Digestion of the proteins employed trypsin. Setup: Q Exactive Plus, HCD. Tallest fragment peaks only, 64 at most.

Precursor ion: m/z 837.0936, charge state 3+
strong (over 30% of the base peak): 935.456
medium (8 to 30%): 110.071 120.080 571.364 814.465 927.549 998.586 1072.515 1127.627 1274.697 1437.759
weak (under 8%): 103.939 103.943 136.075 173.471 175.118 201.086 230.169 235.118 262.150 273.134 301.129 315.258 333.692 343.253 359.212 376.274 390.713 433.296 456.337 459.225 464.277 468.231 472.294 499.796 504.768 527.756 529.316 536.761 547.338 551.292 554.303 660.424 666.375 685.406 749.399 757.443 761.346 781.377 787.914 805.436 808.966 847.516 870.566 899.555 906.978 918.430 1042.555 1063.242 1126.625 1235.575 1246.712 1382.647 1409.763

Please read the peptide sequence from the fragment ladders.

Precursor (3+) at m/z 837.0936: neutral mass 2508.259 Da.

The y series goes from the C-terminus, and its starting value is water plus a proton (19.018):
y1 175.118: +156.100 = R
y? 551.292: +376.174 = an unread stretch
y? 781.377: +230.085 = possibly E + T (order not shown)
y? 935.456: +154.079 = possibly G + P (order not shown)
y? 1072.515: +137.059 = H
y? 1235.575: +163.060 = Y
y? 1382.647: +147.072 = F
The gap from the last y ion to the whole peptide (MH+) is 1126.62, which corresponds to an unread stretch

The b ions, taken from the N-terminus, build up from a proton (1.007):
b1 343.253: +342.246 = L/I with the terminal +229.16
b2 456.337: +113.084 = L/I
b3 571.364: +115.027 = D
b4 757.443: +186.079 = W
b5 814.465: +57.022 = G
b6 927.549: +113.084 = L/I
b7 998.586: +71.037 = A
b8 1127.627: +129.041 = E
b9 1274.697: +147.070 = F
b10 1437.759: +163.062 = Y

So far the sequence reads [TMT6plex]-LLDWGLAEFYH[gap 154.079][gap 230.085][gap 376.174]R, with masses in place of the unread parts. Leu and Ile weigh the same, so both are written L.

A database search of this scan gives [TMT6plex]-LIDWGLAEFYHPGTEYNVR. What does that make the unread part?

PG accounts for the 154.079 gap (calc. 154.074).
TE accounts for the 230.085 gap (calc. 230.090).
YNV accounts for the 376.174 gap (calc. 376.175).
The peptide's calculated mass is 2508.264 Da.

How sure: 0.99
Labelled peaks: 110.07 (H immonium), 120.08 (F immonium), 136.08 (Y immonium), 175.12 (y1), 201.09 (internal-AE), 230.17 (cleaved tag), 235.12 (internal-HP), 273.13 (internal-YH-CO), 301.13 (internal-YH), 315.26 (a1), 343.25 (b1), 456.34 (b2), 459.23 (y8-H2O²⁺), 468.23 (y8²⁺), 527.76 (y9-H2O²⁺), 536.76 (y9²⁺), 551.29 (y4), 571.36 (b3), 757.44 (b4), 781.38 (y6), 787.91 (b11²⁺), 814.47 (b5), 899.56 (a6), 918.43 (y8-NH3), 927.55 (b6), 935.46 (y8), 998.59 (b7), 1072.52 (y9), 1127.63 (b8), 1235.58 (y10), 1274.70 (b9), 1382.65 (y11), 1409.76 (a10), 1437.76 (b10)